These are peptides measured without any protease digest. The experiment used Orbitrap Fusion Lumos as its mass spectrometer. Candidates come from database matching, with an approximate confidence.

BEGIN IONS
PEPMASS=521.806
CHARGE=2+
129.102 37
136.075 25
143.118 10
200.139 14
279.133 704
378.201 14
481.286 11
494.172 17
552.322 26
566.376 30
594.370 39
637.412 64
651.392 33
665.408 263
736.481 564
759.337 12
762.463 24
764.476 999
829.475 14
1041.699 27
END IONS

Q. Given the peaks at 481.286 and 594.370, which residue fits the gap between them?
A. With a residue mass of 113.084, leucine or isoleucine (L/I) matches the gap of 113.084.

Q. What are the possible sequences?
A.
1. LPRNIAVPY - very strong

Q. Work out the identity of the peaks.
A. imm. Y 136.075, y2 279.133, y3 378.201, b4 481.286, internal PRNIA 552.322, a5 566.376, b5 594.370, a6 637.412, internal PRNIAV 651.392, b6 665.408, a7 736.481, b7 764.476

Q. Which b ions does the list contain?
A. b4, b5, b6 and b7.

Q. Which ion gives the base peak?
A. The ion at m/z 764.476 is b7, corresponding to the first 7 residues (LPRNIAV), charge 1+.

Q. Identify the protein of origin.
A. Indoleamine 2,3-dioxygenase 1 (IDO1, P14902, Homo sapiens), residues 103 to 111.